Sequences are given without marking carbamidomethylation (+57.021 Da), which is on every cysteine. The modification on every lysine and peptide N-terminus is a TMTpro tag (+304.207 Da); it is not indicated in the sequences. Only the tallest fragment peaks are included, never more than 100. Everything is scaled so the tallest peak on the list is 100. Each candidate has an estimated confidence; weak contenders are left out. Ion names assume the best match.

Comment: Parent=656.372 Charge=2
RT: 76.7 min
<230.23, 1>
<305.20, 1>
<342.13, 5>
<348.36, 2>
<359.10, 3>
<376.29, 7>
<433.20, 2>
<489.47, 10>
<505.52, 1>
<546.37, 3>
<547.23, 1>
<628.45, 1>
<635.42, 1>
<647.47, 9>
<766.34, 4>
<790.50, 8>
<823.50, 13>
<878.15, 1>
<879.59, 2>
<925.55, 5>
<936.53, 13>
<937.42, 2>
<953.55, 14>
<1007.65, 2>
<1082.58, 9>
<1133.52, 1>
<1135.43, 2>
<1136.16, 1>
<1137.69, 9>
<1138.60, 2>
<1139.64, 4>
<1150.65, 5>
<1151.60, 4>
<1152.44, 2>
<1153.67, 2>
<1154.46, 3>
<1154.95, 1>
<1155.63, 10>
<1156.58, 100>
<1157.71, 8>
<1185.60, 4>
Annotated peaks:
ion	m/z
y3 +PSR	359.10
y6 +PFY	766.34
y7 +G	823.50
y8 +L	936.53
b1 +A	376.29
b2 +L	489.47
b3 +G	546.37
b5 +PF	790.50
b6 +Y	953.55
b8 +PS	1137.69
y3-NH3	342.13
a6	925.55
precursor-H2O 2+	647.47
b3 isotope	547.23
y8 isotope	937.42
b8 isotope	1138.60
Possible peptides:
1. ALGPFYPSR (prob. 0.99)
PTMs: only the fixed ones | Formula: C56[13C]7H95N13[15N]2O15 | Monoisotopic mass: 1310.7308 Da | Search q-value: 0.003 | From protein: Alpha-crystallin A chain (Cryaa, P24622) | Protein positions: 13-21 | Organism: Mus musculus | Neutral mass: 1310.729 Da | Residues the ladder does not order: P4-F5, P7-S8

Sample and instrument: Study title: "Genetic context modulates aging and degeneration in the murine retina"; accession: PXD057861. In terms of species, the sample is from Mus musculus. Recorded for this sample: material: retina; mixed conditions: nine mouse strains at 4, 12 and 18 months, both sexes, plus pooled carrier channel. Cleavage enzyme: trypsin. The mass spectrometer used was Orbitrap Eclipse, with CID as the fragmentation method. MS2 resolution: low (0.5 m/z tolerance).